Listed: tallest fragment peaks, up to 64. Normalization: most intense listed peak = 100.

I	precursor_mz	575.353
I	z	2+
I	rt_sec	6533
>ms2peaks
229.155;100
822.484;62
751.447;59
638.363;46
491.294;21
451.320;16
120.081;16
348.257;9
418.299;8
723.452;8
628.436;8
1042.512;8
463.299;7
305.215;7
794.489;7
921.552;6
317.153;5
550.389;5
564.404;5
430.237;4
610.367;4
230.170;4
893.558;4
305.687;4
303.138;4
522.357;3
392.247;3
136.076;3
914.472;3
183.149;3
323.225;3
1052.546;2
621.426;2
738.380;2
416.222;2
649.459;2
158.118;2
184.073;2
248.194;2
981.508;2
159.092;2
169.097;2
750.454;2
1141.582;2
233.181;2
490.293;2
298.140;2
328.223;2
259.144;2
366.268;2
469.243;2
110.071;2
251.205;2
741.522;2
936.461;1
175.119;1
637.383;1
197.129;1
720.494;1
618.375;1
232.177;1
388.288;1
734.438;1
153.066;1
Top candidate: (tmtpro)-WFLAVPL
ID confidence: favoured
What each peak is: 120.081 -> F immonium, 159.092 -> W immonium, 197.129 -> internal VP, 229.155 -> y2, 305.215 -> intact tag, 328.223 -> y3, 463.299 -> a1, 491.294 -> b1, 610.367 -> a2, 638.363 -> b2, 723.452 -> a3, 751.447 -> b3, 794.489 -> a4, 822.484 -> b4, 893.558 -> a5, 921.552 -> b5

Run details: Sample source (organism): Rattus norvegicus. Conditions of this sample: material: hippocampus; time: young adult (8 weeks old at start); tmt mix: ethanol gavage and water gavage rats; fraction: 2. Peptides were generated by digestion with trypsin. These spectra were measured on Q Exactive HF.